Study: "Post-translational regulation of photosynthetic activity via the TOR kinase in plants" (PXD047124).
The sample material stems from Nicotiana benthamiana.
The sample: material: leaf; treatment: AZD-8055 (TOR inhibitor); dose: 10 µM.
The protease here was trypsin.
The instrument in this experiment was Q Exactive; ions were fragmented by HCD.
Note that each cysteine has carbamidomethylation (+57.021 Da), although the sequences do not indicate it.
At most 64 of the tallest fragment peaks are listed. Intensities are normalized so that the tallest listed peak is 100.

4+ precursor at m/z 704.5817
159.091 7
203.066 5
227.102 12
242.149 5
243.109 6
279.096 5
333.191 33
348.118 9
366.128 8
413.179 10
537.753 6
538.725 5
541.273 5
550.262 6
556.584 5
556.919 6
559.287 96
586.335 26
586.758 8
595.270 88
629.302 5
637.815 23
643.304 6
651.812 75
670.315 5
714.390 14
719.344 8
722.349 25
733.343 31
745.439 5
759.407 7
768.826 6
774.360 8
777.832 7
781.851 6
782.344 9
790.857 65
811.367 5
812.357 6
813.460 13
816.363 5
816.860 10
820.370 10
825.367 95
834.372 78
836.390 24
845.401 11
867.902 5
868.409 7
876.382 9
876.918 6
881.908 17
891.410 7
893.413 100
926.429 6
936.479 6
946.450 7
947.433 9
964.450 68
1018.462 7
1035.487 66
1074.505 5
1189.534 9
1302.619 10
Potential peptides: {"IGGANHSHATQDLYDSIAAGNYPEWK": "99%"}
Mods: none
Calculated monoisotopic mass: 2814.2998 Da
Error: -0.7 ppm
Share of listed intensity explained: 84%
Measured neutral mass: 2814.298 Da
Matched peaks: imm(W) (159.091), int(DS) (203.066), int(PE) (227.102), int(GAN) (243.109), int(YD) (279.096), y2 (333.191), int(YDS-H2O) (348.118), int(YDS) (366.128), int(PEW) (413.179), b11^2 (537.753), y4-H2O (541.273), b16^3 (556.584), b16^3 iso1 (556.919), y4 (559.287), b12-NH3^2 (586.758), b12^2 (595.270), b13-NH3^2 (643.304), b13^2 (651.812), y5 (722.349), b14^2 (733.343), b8 (774.360), b15-H2O^2 (781.851), b15-NH3^2 (782.344), b15^2 (790.857), b16-H2O^2 (825.367), b16^2 (834.372), y6 (836.390), b9 (845.401), y7-NH3 (876.382), b17-H2O^2 (881.908), y7 (893.413), b18^2 (926.429), b10 (946.450), y8-NH3 (947.433), y8 (964.450), y9-NH3 (1018.462), y9 (1035.487), b11 (1074.505), b12 (1189.534), b13 (1302.619)